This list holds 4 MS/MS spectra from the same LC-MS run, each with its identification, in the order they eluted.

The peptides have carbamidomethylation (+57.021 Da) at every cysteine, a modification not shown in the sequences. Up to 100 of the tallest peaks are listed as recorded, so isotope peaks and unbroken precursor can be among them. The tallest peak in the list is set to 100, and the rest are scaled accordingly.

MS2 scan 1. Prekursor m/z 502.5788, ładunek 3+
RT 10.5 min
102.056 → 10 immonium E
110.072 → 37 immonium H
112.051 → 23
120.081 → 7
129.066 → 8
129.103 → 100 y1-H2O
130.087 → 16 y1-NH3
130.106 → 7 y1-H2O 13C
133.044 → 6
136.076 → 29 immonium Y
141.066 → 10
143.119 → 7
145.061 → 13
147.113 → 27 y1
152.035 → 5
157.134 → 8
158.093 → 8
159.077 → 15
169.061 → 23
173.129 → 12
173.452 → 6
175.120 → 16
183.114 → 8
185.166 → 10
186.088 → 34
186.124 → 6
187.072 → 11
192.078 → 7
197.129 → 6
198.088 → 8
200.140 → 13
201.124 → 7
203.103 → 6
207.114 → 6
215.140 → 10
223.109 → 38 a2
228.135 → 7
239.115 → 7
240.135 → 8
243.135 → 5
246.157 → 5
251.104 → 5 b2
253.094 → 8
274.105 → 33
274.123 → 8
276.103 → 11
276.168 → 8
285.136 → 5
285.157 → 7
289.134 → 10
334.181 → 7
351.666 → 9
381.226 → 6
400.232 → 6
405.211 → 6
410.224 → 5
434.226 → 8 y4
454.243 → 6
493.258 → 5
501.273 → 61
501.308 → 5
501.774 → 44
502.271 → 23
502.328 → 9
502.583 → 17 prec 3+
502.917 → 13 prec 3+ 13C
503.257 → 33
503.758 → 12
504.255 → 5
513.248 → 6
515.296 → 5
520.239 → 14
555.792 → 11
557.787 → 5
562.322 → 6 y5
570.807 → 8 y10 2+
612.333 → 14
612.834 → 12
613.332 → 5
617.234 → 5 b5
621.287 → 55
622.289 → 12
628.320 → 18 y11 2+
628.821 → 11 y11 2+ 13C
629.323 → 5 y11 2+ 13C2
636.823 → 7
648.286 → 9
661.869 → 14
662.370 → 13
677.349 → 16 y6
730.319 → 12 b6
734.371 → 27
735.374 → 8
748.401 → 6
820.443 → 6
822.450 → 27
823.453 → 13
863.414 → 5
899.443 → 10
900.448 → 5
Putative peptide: SYDHNLVDKSAEK
Probability: 99%
PTMs: none; Explained intensity: 29%; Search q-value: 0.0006; Order taken from the database: S1-Y2, H4-N5, S10-E12

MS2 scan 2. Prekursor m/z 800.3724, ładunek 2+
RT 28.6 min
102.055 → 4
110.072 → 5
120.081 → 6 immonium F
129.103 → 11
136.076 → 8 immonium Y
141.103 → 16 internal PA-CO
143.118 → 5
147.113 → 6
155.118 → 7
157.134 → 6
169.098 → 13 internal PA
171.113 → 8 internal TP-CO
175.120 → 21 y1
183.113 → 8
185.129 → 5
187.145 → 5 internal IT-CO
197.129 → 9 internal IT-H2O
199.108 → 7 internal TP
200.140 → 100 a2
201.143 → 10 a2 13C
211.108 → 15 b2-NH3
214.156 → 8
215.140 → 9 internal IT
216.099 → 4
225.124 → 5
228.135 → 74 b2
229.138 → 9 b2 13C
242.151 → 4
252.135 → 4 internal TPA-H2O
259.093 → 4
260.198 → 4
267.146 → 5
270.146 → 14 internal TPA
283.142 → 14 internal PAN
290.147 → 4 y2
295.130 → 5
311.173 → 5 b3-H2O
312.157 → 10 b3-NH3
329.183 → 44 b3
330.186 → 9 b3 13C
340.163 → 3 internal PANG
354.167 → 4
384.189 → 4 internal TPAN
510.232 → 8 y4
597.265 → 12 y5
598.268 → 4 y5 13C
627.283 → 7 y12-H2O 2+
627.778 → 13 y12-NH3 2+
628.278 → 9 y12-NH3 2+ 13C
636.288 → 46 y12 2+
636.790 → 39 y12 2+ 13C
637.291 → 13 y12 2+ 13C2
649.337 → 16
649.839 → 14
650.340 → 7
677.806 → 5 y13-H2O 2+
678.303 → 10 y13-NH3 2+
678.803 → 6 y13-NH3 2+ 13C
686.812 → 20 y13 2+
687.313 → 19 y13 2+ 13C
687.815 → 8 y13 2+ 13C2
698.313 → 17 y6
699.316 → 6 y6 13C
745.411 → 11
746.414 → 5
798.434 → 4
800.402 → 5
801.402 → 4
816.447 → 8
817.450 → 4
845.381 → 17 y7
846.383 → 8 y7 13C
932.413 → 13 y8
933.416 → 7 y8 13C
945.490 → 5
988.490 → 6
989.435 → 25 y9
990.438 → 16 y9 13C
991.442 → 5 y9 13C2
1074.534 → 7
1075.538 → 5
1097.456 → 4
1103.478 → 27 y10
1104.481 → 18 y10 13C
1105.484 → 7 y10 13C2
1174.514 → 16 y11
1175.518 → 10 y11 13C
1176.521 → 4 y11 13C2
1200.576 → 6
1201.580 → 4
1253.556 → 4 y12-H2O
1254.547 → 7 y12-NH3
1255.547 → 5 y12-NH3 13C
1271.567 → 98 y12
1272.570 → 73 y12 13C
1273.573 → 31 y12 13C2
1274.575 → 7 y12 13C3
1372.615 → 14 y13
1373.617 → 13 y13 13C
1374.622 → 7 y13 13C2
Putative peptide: NITPANGSFTSGYDR
Probability: 99%
PTMs: none; Explained intensity: 84%; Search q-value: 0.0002; Order taken from the database: N1-I2, G12-Y13

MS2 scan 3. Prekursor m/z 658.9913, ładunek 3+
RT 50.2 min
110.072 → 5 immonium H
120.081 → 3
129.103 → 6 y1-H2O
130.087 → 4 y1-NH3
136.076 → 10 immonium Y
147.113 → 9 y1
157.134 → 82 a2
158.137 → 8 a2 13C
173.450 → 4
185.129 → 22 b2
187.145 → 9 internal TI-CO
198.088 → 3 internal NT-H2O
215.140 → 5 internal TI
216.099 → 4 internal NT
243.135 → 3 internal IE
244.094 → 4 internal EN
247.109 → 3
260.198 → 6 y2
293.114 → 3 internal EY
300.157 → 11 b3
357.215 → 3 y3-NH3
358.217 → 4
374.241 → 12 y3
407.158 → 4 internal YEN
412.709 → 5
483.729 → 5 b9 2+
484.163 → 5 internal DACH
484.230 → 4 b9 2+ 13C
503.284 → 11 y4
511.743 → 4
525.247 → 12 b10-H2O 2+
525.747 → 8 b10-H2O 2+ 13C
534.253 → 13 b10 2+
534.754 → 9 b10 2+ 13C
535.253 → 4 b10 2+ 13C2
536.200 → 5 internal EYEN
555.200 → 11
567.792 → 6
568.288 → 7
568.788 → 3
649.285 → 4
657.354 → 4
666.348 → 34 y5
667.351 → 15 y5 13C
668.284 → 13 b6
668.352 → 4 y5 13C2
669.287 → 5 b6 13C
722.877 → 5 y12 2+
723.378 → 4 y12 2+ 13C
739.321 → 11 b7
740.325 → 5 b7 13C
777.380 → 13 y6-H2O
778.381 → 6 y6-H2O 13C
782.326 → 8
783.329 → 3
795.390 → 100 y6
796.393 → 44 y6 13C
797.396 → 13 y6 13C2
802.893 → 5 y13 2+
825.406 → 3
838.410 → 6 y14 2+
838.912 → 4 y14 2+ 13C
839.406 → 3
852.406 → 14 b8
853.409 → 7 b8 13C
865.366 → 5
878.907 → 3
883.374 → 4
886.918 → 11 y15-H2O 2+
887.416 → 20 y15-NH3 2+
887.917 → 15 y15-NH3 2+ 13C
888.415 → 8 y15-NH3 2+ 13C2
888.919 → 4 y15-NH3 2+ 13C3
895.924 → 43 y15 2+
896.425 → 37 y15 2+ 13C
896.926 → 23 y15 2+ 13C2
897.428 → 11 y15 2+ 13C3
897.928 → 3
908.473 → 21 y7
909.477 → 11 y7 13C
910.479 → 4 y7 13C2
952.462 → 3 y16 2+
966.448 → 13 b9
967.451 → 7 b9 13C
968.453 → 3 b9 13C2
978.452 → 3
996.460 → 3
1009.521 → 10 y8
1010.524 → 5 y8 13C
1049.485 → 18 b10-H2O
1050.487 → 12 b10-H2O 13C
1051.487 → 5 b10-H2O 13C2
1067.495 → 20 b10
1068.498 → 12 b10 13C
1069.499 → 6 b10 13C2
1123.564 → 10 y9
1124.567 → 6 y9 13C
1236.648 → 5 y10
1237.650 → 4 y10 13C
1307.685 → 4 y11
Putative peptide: ALDACHALNTIEYENIK
Probability: 99%
PTMs: only the fixed ones; Explained intensity: 91%; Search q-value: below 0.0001; Order taken from the database: none

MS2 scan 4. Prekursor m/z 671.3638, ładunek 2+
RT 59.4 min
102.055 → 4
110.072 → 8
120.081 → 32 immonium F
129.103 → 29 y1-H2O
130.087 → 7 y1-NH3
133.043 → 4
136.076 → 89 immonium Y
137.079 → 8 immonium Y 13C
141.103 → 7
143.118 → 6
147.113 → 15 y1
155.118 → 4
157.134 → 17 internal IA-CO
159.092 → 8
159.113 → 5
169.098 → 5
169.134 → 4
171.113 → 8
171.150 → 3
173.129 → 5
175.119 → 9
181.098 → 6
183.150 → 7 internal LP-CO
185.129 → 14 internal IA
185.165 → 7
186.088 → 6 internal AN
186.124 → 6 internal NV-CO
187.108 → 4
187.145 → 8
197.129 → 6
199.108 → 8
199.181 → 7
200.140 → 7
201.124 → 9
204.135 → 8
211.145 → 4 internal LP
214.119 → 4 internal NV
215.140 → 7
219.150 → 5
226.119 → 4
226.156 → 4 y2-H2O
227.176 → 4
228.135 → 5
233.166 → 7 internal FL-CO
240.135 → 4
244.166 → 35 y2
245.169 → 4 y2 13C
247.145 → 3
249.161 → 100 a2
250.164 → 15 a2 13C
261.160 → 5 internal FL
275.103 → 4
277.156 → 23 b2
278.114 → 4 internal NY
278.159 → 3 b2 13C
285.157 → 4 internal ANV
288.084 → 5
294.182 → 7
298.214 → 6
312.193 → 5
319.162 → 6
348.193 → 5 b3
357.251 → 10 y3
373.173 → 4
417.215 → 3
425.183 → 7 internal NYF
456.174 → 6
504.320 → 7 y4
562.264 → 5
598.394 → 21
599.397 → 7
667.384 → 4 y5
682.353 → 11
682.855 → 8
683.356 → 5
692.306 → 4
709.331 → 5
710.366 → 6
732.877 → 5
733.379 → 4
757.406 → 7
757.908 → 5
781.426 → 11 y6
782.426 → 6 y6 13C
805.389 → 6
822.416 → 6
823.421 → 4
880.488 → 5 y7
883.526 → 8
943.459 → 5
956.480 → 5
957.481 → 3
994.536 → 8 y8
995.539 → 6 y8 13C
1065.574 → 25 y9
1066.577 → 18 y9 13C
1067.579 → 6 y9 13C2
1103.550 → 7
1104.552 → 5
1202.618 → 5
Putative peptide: YIANVNYFLPK
Probability: 99%
PTMs: none; Explained intensity: 60%; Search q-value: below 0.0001; Order taken from the database: Y1-I2

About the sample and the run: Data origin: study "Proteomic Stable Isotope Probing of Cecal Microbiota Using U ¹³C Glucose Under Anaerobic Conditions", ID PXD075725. Proteins extracted from anaerobic cultures, FASP trypsin digestion (30 kDa filters), desalted; 1 µg peptides on XSelect CSH C18 nanoLC, 90 min gradient, Orbitrap Fusion DDA, HCD MS2 at 30,000 resolution, 5 m/z isolation window. Conditions of this sample: organism: mouse cecal microbiota; treatment: 100% U-13C glucose labelling; medium: deoxygenated M9 medium with 0.3 g/L sodium thioglycolate; setting: anaerobic incubation. Peptides were produced with trypsin as the protease. Instrument and fragmentation method: Orbitrap Fusion Lumos, HCD.